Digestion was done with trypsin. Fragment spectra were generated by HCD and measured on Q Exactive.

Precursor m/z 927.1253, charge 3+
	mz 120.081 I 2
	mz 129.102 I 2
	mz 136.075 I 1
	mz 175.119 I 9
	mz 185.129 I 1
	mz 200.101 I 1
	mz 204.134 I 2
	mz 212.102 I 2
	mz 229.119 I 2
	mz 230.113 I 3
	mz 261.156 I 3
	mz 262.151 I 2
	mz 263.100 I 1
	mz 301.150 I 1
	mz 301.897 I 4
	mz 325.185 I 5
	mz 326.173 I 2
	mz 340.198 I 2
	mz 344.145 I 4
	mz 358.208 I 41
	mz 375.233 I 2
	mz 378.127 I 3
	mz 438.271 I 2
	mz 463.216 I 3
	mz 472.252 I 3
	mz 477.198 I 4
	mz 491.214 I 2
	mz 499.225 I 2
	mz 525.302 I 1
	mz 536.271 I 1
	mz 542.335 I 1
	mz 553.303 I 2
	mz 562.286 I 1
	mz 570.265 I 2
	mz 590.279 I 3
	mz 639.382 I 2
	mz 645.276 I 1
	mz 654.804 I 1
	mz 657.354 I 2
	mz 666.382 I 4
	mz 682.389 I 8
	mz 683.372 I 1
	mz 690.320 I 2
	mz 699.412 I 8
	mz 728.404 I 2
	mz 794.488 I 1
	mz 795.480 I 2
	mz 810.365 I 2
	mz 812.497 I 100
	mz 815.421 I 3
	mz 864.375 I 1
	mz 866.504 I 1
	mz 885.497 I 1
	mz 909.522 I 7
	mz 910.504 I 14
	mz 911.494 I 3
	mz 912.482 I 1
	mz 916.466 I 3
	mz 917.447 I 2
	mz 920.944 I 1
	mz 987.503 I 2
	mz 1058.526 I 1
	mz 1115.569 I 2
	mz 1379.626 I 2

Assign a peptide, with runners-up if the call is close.
IDDFVGYNQQQAIATGAATSADAIPGGK [99%]

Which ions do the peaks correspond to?
120.081 = imm F, 129.102 = y1-18, 136.075 = imm Y, 200.101 = internal GAA, 204.134 = y2, 212.102 = internal PGG, 229.119 = b2, 230.113 = internal ATG, 261.156 = y3, 301.150 = internal ATGA, 325.185 = internal IPGG, 340.198 = y4-18, 344.145 = b3, 358.208 = y4, 378.127 = internal DDF, 463.216 = a4, 477.198 = internal DDFV, 491.214 = b4, 499.225 = internal NQQQ, 525.302 = y6-17, 542.335 = y6, 562.286 = a5, 590.279 = b5, 657.354 = y7, 728.404 = y8, 810.365 = b7, 815.421 = y9, 916.466 = y10, 987.503 = y11, 1058.526 = y22-17(2+), 1115.569 = y13, 1379.626 = b12

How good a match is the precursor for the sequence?
Calculation gives m/z 927.1226, hence an error of +2.9 ppm.

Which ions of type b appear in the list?
b2, b3, b4, b5, b7 and b12.

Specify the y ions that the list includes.
y2, y3, y4, y6, y7, y8, y9, y10, y11 and y13.